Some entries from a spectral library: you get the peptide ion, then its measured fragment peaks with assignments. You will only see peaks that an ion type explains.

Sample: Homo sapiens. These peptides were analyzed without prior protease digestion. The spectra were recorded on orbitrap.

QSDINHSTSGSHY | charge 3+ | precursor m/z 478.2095
101.071	66	a1
110.072	999	imm(H)
136.076	343	imm(Y)
161.092	31	internal ST-28
171.077	137	internal ST-18
182.082	144	y1
188.103	22	a2
189.087	26	internal ST
197.105	21	internal HS-28
198.089	17	b2-18
199.071	82	b2-17
203.067	21	internal SD
207.088	21	internal HS-18
216.099	20	b2
225.099	28	internal HS
252.109	121	internal NH
313.114	48	b3-18
314.100	19	b3-17
319.140	139	y2
339.153	61	b6-18^2
406.172	31	y3
438.184	42	y8^2
463.194	61	y4
495.209	41	y9^2
540.239	172	b5-18
550.227	121	y5
551.753	18	y10^2
609.260	42	y11^2
651.273	95	y6
720.296	22	y7-18
738.306	168	y7
Chance of being right: 0.99

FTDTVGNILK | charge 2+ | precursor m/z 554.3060
84.082	219	imm(K-17)
86.097	564	imm(L/I)
87.056	38	imm(N)
88.040	35	imm(D)
120.081	999	imm(F)
129.103	222	y1-18
130.087	24	y1-17
147.113	68	y1
173.129	24	internal TV-28
189.088	16	internal TD-28
201.124	17	internal TV
217.082	68	internal TD
221.129	383	a2
231.113	68	b2-18
249.123	124	b2
260.199	46	y2
285.157	60	internal GNI
346.142	29	b3-18
384.222	19	internal VGNI
465.199	20	b4
544.346	208	y5
643.418	121	y6
744.465	153	y7
841.490	17	y8-18
859.489	371	y8
942.531	18	y9-18
960.549	109	y9
Chance of being right: 0.99

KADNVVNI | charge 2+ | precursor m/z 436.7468
132.102	378	y1
200.141	125	b2
229.119	333	y2-17
246.145	339	y2
412.186	141	b4-17
429.212	135	b4
500.282	152	a5
511.252	345	b5-17
528.277	999	b5
599.354	143	a6
610.325	125	b6-17
627.348	239	b6
741.392	101	b7
872.486	222	prec
Chance of being right: 0.99

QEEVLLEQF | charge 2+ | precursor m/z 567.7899
84.044	316	imm(E-18)
86.097	999	imm(L/I)
101.072	336	a1
102.056	319	imm(E)
120.081	567	imm(F)
166.086	411	y1
215.141	53	internal LE-28
227.176	28	internal LL
230.114	25	a2
240.099	193	b2-18
241.080	39	b2-17
243.134	109	internal LE
258.109	166	b2
276.134	256	y2-18
277.118	265	y2-17
294.144	36	y2
340.151	28	internal EEV-18
358.160	101	internal EEV
369.139	51	b3-18
370.128	84	b3-17
387.151	154	b3
406.164	45	y3-17
468.210	40	b4-18
469.196	114	b4-17
471.248	42	internal EEVL
581.297	65	b5-18
582.281	71	b5-17
599.304	148	b5
Chance of being right: 0.99